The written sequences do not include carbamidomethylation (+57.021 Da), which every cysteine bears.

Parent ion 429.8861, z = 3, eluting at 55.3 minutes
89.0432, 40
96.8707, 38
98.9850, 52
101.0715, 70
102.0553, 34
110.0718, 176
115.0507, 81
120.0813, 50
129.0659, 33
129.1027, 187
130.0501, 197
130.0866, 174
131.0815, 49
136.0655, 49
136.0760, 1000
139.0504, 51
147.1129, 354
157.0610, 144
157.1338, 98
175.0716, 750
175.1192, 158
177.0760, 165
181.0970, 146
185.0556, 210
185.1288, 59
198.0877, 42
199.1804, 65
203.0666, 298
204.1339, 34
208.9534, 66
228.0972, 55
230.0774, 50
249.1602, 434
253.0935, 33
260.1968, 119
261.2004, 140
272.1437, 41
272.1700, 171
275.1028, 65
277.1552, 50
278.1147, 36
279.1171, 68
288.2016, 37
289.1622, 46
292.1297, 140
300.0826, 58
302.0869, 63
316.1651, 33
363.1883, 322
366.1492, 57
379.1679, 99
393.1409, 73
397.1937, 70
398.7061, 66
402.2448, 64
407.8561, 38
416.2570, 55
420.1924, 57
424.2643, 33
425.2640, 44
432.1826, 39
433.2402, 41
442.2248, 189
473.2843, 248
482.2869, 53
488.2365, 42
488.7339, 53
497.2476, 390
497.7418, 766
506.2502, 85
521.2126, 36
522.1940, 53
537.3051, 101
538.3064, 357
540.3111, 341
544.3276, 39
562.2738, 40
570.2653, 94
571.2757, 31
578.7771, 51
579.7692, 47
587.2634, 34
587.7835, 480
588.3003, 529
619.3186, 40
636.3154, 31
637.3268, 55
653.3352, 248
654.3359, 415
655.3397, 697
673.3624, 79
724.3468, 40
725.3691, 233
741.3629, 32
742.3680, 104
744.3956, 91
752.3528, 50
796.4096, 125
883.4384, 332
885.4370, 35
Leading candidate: IYQSAHDAINR
Match confidence: near certain, 99%
Formula: C55H86N18O18
Calculated monoisotopic mass: 1286.6367 Da
Mass error: -0.2 ppm
Matched intensity: 39%
From protein: Long-chain-fatty-acid--CoA ligase 1 (FAA1, P30624)
Position in protein: 217-227
Neutral mass: 1286.636 Da
Order taken from the database: H6-D7
Assigned peaks:
- 175.1192: y(1)
- 289.1622: y(2)
- 402.2448: y(3)
- 473.2843: y(4)
- 725.3691: y(6)
- 363.1883: y(6) 2+
- 796.4096: y(7)
- 398.7061: y(7) 2+
- 883.4384: y(8)
- 442.2248: y(8) 2+
- 506.2502: y(9) 2+
- 587.7835: y(10) 2+
- 277.1552: b(2)
- 497.2476: y(9)-H2O 2+
- 497.7418: y(9)-NH3 2+
- 578.7771: y(10)-H2O 2+
- 249.1602: a(2)
- 157.1338: internal AI-CO
- 185.1288: internal AI
- 253.0935: internal HD
- 292.1297: internal YQ
- 101.0715: imm Q
- 110.0718: imm H
- 136.0760: imm Y

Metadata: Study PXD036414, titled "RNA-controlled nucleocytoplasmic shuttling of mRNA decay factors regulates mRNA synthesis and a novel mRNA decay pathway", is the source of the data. Sample organism: Saccharomyces cerevisiae. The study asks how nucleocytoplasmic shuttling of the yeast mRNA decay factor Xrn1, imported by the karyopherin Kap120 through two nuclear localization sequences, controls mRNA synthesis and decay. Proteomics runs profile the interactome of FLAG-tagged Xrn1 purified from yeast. Sample details: treatment: anti-FLAG pull-down (bait Xrn1-FLAG); extract: SDS-PAGE in-gel tryptic digest. Protease used: trypsin. Instrument: Q Exactive; fragmentation: HCD.